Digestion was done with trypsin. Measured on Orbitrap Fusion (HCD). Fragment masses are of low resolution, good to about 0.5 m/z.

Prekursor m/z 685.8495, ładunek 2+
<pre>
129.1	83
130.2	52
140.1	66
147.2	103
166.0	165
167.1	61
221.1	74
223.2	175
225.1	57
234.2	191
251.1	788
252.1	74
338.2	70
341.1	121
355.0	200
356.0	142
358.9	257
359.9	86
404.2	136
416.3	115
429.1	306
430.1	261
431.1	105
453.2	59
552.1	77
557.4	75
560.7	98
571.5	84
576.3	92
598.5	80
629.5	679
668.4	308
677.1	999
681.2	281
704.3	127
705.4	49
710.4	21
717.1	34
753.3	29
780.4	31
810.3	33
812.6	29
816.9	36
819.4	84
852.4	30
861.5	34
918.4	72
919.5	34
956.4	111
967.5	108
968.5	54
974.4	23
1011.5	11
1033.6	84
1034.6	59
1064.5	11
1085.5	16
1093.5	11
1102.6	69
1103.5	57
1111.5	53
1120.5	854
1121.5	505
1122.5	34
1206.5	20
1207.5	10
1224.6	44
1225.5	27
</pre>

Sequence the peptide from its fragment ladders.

The neutral mass calculated from the precursor m/z 685.8495 and charge 2+ is 1369.684 Da.

y series from the C-terminal end, starting value H2O + H+ (19.018):
y1 147.2: +128.2 = K/Q
y 404.2: +257.0 = a gap that fits A + W, or E + K/Q, or R + T (order open)
y 576.3: +172.1 = a gap that fits A + T, or D + G (order open)
y 704.3: +128.0 = K/Q
y 819.4: +115.1 = D
y 918.4: +99.0 = V
y 1033.6: +115.2 = D
y 1120.5: +86.9 = S
End of the y ladder to MH+: 250.2 = a gap that fits C + F, or C + M(+15.99), or H + L/I, or S + Y (order open)

We read the b series from the N-terminus, starting from a proton (1.007):
b2 251.1: +250.1 = a gap that fits C + F, or C + M(+15.99), or H + L/I, or S + Y (order open)
b3 338.2: +87.1 = S
b4 453.2: +115.0 = D
b 852.4: +399.2 = residues left unassigned
b 967.5: +115.1 = D
b 1111.5: +144.0 = a gap that fits G + S (order open)
b 1224.6: +113.1 = L/I
Remainder from the last b ion to MH+ minus water: 128.1 = K/Q

From b 852.4, y 576.3 and the neutral mass: 57.0 = G

Sequence with mass gaps: [gap 250.1]SDVD(K/Q)GD[gap 144.0]L(K/Q). L is written for L/I.

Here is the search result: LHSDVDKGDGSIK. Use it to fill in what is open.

LH weighs 250.143, for the gap of 250.1.
GS weighs 144.053, for the gap of 144.0.
Its calculated mass is 1369.684 Da, and the precursor gives 1369.684.

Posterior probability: 99%
Ions assigned: 129.1 (y1-H2O) | 147.2 (y1) | 223.2 (a2) | 251.1 (b2) | 338.2 (b3) | 404.2 (y4) | 453.2 (b4) | 560.7 (y11 2+) | 576.3 (y6) | 629.5 (y12 2+) | 677.1 (prec-H2O 2+) | 704.3 (y7) | 705.4 (y7 M+1) | 819.4 (y8) | 852.4 (b8) | 918.4 (y9) | 919.5 (y9 M+1) | 967.5 (b9) | 968.5 (b9 M+1) | 1033.6 (y10) | 1034.6 (y10 M+1) | 1093.5 (b11-H2O) | 1102.6 (y11-H2O) | 1111.5 (b11) | 1120.5 (y11) | 1121.5 (y11 M+1) | 1206.5 (b12-H2O) | 1224.6 (b12) | 1225.5 (b12 M+1)